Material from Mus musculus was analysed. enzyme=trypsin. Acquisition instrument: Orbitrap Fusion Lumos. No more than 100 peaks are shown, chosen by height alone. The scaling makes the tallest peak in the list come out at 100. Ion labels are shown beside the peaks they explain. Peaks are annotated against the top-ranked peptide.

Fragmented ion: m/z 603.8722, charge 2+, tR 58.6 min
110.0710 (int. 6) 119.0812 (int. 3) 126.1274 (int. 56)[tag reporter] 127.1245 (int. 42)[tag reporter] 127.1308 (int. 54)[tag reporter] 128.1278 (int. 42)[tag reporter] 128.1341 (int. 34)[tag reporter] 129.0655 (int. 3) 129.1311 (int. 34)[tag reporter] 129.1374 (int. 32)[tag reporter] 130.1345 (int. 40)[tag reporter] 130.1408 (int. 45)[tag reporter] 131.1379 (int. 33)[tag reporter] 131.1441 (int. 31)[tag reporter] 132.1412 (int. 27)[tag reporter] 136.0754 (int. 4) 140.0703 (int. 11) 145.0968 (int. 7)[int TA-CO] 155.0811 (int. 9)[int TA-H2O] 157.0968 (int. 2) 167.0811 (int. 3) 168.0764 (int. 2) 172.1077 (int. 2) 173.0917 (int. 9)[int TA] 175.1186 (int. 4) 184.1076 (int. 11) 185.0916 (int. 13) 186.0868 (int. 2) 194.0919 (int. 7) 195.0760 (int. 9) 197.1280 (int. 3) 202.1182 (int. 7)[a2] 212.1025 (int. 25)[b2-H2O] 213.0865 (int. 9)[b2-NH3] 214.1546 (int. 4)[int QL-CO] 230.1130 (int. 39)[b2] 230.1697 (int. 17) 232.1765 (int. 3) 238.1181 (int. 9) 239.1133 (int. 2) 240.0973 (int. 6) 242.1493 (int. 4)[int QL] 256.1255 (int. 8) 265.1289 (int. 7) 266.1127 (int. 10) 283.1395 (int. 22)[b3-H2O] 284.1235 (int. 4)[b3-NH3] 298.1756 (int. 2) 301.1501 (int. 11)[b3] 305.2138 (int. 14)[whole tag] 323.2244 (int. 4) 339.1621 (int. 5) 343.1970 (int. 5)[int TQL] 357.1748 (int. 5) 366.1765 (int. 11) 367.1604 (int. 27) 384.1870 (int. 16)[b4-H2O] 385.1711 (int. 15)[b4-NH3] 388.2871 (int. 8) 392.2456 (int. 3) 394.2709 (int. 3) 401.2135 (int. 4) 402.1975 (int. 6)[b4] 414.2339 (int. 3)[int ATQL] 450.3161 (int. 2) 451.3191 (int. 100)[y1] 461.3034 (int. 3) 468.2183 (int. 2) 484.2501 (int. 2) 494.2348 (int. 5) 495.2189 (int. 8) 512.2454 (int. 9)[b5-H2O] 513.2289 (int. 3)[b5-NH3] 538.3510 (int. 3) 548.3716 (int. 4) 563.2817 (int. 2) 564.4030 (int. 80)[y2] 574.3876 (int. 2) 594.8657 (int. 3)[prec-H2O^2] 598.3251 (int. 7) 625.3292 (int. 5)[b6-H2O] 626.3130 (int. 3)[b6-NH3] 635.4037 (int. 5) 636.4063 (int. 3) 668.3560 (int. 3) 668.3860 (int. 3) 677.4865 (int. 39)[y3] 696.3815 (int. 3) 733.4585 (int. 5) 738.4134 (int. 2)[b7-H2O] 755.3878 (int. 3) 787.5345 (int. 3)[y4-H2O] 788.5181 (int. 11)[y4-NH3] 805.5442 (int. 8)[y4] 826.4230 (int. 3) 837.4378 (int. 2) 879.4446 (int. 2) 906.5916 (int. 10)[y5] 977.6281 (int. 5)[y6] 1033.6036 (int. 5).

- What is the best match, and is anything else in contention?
  1. QTATQLLK(+304.21) (near certain, 99%)

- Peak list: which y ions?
  y1, y2, y3, y4, y5 and y6.

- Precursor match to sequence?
  Calculated m/z: 603.8725; error: -0.5 ppm.

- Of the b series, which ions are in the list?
  b2, b3 and b4.